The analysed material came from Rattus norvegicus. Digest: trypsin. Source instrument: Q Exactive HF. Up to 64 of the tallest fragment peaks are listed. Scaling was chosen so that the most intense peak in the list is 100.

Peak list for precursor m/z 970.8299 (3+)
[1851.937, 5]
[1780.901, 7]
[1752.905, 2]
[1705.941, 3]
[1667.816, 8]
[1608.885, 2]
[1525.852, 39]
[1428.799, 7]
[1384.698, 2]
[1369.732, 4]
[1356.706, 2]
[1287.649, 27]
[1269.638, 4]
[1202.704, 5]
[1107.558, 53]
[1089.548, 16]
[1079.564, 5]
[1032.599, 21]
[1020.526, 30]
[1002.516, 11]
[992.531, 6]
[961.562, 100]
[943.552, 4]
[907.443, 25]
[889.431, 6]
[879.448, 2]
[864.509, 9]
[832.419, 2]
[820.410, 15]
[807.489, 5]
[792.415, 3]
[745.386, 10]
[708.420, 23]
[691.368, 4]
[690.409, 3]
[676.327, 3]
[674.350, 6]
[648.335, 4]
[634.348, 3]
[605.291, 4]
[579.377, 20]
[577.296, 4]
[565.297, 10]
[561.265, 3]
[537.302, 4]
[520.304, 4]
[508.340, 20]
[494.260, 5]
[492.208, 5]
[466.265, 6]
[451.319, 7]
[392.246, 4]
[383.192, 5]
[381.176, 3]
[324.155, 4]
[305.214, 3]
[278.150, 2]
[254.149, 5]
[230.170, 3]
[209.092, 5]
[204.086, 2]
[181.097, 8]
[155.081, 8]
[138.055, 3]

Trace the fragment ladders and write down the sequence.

Precursor m/z 970.8299, charge 3+, neutral mass 2909.468 Da.

y series, C-terminal end first, starting from the mass of water plus a proton (19.018):
y1 451.319: +432.301 = K(+304.21)
y2 508.340: +57.021 = G
y3 579.377: +71.037 = A
y4 708.420: +129.043 = E
y5 807.489: +99.069 = V
y6 864.509: +57.020 = G
y7 961.562: +97.053 = P
y8 1032.599: +71.037 = A
y10 1202.704: +170.105 = perhaps A + V, or G + L/I (order unknown)
y12 1428.799: +226.095 = perhaps E + P (order unknown)
y13 1525.852: +97.053 = P
From the last y ion to the whole peptide (MH+): 1384.62 = an open gap

In the b series, reading runs from the N-terminus and begins at a proton (1.007):
b1 392.246: +391.239 = S with the terminal +304.21
b2 520.304: +128.058 = Q
b? 634.348: +114.044 = perhaps N, or G + G
b? 691.368: +57.020 = G
b? 820.410: +129.042 = E
b? 907.443: +87.033 = S
b? 1020.526: +113.083 = L/I
b? 1107.558: +87.032 = S

The complement of y 1525.852 lies 278.07 from b 1107.558: perhaps D + Y, or M + M(+15.99) (order unknown)

What the steps support is (tmtpro)-SQ<gap 114.044>GESLS<gap 278.07>P<gap 226.095><gap 170.105>APGVEAGK(tmtpro); they leave the rest open. L = Leu or Ile.

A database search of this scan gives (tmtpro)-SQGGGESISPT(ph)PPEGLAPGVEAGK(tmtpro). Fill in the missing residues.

GG accounts for the 114.044 gap (calc. 114.043).
PT(ph) accounts for the 278.07 gap (calc. 278.067).
PE accounts for the 226.095 gap (calc. 226.095).
GL accounts for the 170.105 gap (calc. 170.106).
Its calculated mass is 2909.467 Da, and the precursor gives 2909.468.

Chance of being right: 0.90
Other contenders: (tmtpro)-SQGGGESIS(ph)PTPPEGLAPGVEAGK(tmtpro) [0.05]
Peaks accounted for (top candidate):
961.562: y7+
1107.558: b9+
1525.852: y13+
1020.526: b8+
1287.649: b11-H3PO4+
907.443: b7+
708.420: y4+
1032.599: y8+
508.340: y2+
579.377: y3+
1089.548: b9-H2O+
820.410: b6+
1002.516: y17++
565.297: internal PPEGLA
864.509: y6+
1667.816: b15-H3PO4+
155.081: internal PG
1780.901: b16-H3PO4+
451.319: y1+
1428.799: y12+
992.531: a8+
889.431: b7-H2O+
1851.937: b17-H3PO4+
494.260: internal PPEGL
254.149: internal PGV
807.489: y5+
383.192: internal PGVE
1079.564: a9+
1202.704: y10+
520.304: b2+
943.552: y7-H2O+
324.155: internal PPE
691.368: b5+
392.246: b1+
1705.941: y15-H3PO4+
381.176: internal PPEG
690.409: y4-H2O+
305.214: cleaved tag
634.348: b4+
792.415: a6+
1608.885: y14-H3PO4+
1384.698: b12-H3PO4+
879.448: a7+